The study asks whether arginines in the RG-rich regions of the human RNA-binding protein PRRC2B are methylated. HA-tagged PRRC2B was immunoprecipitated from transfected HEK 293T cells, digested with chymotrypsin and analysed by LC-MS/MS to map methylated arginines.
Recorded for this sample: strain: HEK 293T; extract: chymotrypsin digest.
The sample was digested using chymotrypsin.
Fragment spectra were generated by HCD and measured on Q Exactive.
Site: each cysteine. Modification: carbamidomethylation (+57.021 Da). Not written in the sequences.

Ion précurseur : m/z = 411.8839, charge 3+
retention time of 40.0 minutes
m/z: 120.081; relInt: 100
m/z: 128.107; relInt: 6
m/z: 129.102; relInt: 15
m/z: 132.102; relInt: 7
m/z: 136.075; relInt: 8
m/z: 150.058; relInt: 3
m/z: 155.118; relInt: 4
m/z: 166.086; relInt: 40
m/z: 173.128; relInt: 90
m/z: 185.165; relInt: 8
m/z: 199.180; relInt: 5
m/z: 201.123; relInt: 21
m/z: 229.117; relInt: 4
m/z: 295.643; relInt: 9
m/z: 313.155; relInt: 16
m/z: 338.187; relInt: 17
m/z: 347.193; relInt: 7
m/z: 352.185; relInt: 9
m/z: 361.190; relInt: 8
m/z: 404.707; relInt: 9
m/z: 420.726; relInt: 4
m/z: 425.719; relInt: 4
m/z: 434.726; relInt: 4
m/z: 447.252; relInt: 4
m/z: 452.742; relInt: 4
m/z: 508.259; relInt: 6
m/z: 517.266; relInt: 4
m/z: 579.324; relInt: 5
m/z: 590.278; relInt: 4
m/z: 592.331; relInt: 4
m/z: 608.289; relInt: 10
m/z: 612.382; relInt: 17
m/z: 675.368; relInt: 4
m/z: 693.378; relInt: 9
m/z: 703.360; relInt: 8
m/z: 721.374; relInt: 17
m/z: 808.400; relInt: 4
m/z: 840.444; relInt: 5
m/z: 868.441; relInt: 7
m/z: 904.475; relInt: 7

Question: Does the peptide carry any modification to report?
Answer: Negative.

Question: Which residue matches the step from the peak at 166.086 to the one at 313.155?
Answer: Gap 147.069: phenylalanine (F), residue mass 147.068.

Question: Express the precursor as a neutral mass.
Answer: 1232.630 Da; that is (m/z − 1.00728) times 3.

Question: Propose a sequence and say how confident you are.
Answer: TVEGGHRAIFF, 99%

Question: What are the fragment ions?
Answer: Imm-F at 120.081; y_1 at 166.086; a_2 at 173.128; b_2 at 201.123; internal VE at 229.117; y_2 at 313.155; b_8^2 at 404.707; y_8^2 at 452.742; y_9-H2O^2 at 508.259; y_9^2 at 517.266; b_8 at 808.400; y_8 at 904.475

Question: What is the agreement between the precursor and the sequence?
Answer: The m/z should be 411.8840 in theory, so the error is -0.3 ppm.